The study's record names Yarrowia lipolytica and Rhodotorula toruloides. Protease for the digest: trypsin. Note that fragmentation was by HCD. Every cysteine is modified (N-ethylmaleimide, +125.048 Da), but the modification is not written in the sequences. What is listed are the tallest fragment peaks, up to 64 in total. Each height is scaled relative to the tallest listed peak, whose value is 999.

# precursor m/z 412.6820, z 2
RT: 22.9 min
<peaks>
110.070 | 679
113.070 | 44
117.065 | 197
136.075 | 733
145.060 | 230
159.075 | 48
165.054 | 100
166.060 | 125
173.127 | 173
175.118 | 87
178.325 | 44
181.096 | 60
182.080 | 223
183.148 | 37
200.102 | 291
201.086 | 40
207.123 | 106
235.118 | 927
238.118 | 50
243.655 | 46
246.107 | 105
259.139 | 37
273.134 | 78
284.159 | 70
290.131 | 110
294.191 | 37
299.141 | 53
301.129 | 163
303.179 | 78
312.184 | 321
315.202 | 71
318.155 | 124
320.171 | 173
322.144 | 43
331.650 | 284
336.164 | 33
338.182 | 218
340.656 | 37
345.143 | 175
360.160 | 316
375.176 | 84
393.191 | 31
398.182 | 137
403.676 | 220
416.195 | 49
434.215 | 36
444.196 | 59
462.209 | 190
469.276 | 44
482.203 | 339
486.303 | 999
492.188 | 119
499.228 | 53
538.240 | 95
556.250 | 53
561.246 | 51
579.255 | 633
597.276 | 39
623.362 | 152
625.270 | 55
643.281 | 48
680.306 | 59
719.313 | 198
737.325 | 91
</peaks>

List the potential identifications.
SGTPHYY
Estimated probability: 0.99

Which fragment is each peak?
m/z 110.070: immonium H
m/z 117.065: a2
m/z 136.075: immonium Y
m/z 145.060: b2
m/z 159.075: int(GT)
m/z 182.080: y1
m/z 207.123: int(PH-CO)
m/z 235.118: int(PH)
m/z 246.107: b3
m/z 273.134: int(HY-CO)
m/z 290.131: y4(2+)
m/z 301.129: int(HY)
m/z 318.155: int(TPH-H2O)
m/z 322.144: b6(2+)
m/z 331.650: y5-H2O(2+)
m/z 336.164: int(TPH)
m/z 340.656: y5(2+)
m/z 345.143: y2
m/z 360.160: y6-H2O(2+)
m/z 398.182: int(PHY)
m/z 403.676: precursor-H2O(2+)
m/z 462.209: b5-H2O
m/z 482.203: y3
m/z 499.228: int(TPHY)
m/z 561.246: y4-H2O
m/z 579.255: y4
m/z 625.270: b6-H2O
m/z 643.281: b6
m/z 680.306: y5
m/z 719.313: y6-H2O
m/z 737.325: y6

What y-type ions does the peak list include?
y1, y2, y3, y4, y5 and y6.